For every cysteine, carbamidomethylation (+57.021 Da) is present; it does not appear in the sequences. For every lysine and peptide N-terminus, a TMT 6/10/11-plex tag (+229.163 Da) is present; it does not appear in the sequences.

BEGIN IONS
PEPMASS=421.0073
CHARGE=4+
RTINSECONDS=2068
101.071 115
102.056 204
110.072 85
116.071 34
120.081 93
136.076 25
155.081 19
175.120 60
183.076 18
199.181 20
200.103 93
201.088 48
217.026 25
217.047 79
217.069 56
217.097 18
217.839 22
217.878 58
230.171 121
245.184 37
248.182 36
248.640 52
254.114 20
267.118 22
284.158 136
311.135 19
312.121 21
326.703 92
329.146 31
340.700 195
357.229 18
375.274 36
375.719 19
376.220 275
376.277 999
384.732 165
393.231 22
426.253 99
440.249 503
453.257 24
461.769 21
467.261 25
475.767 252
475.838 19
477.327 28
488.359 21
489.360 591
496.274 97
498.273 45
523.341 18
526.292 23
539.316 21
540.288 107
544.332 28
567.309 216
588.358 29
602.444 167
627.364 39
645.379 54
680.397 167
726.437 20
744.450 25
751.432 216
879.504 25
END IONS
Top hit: EHALAQAELLK [99%]
Modifications: only the fixed ones; Molecular formula: C70[13C]8H131N17[15N]2O21; Monoisotopic mass: 1679.9976 Da; Error: +1.5 ppm; Share of listed intensity explained: 76%; Bond coverage: 9 of 10; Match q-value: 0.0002; Source protein: Secretory carrier-associated membrane protein 1 (Scamp1, P56603); Location: 79-89; Species: Rattus norvegicus; Precursor neutral mass: 1680.000 Da; Order not fixed by the main ion series: E1-H2
Assignments: imm Q at 101.07; imm E at 102.06; imm H at 110.07; internal-AE-H2O at 183.08; internal-AQ at 200.10; internal-AE at 201.09; whole tag at 230.17; y2 2+ at 245.18; b2 2+ at 248.64; b3 2+ at 284.16; internal-QAE-H2O at 311.14; internal-QAE at 329.15; b4 2+ at 340.70; b5 2+ at 376.22; y1 at 376.28; b6 2+ at 440.25; b7 2+ at 475.77; y2 at 489.36; b2 at 496.27; a3 at 539.32; b8 2+ at 540.29; b3 at 567.31; y3 at 602.44; b4 at 680.40; b5 at 751.43

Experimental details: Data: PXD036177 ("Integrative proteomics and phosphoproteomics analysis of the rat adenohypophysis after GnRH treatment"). The sample analysed here came from Rattus norvegicus. Conditions of this sample: material: adenohypophysis; multiplexed conditions: negative control and GnRH (gonadorelin) treated. Protease for the digest: trypsin. The peptide ions were fragmented by HCD; the mass spectrometer was Q Exactive HF.